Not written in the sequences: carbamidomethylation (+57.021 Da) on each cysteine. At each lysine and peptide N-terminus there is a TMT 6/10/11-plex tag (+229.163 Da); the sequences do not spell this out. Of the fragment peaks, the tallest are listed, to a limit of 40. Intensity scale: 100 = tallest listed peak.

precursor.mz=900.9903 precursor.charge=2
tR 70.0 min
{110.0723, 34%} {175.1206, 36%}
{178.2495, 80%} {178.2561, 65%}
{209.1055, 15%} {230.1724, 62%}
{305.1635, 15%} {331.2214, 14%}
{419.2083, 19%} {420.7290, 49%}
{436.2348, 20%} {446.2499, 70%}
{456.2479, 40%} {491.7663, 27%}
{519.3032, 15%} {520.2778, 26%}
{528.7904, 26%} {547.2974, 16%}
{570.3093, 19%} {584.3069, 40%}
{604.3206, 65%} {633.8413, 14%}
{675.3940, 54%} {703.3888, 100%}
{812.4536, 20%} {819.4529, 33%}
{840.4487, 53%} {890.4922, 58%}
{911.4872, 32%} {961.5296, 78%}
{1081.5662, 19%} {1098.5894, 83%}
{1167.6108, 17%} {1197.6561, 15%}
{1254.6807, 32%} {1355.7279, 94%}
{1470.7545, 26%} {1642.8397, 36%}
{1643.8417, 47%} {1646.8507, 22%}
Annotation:
175.1206  y1 +R
436.2348  y3 +NF
819.4529  y7
890.4922  y8 +A
961.5296  y9 +A
1098.5894  y10 +H
1197.6561  y11 +V
1254.6807  y12 +G
1355.7279  y13 +T
1470.7545  y14 +D
331.2214  b1 +T
446.2499  b2 +D
547.2974  b3 +T
604.3206  b4 +G
703.3888  b5 +V
840.4487  b6 +H
911.4872  b7 +A
456.2479  b7 2+
491.7663  b8 2+ +A
520.2778  b9 2+ +G
1167.6108  b10 +Q
584.3069  b10 2+
633.8413  b11 2+ +V
305.1635  y2-NH3
419.2083  y3-NH3
1081.5662  y10-NH3
519.3032  a3
675.3940  a5
812.4536  a6
209.1055  internal-HA
110.0723  imm H
230.1724  intact tag
Assignment: TDTGVHAAGQVVNFR
Match confidence: 99%
Mods: only the fixed ones
Formula: C75[13C]4H126N23[15N]O24
Calculated mass: 1799.9481 Da
Error: +9.9 ppm
Share of listed intensity explained: 78%
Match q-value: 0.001
Organism: Desulfitobacterium hafniense
Measured neutral mass: 1799.966 Da
Order not shown by the fragments: N13-F14

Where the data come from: Organism of origin: Desulfitobacterium hafniense DCB-2. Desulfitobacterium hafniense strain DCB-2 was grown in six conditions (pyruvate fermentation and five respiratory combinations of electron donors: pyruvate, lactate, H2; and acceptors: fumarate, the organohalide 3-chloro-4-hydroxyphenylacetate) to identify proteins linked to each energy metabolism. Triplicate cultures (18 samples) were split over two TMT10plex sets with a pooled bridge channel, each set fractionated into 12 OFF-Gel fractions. Sample conditions: strain: DCB-2; material: cells; extract: OFF-Gel peptide fraction; fraction: 10. Digested with trypsin. These are HCD spectra acquired on Orbitrap Fusion Lumos.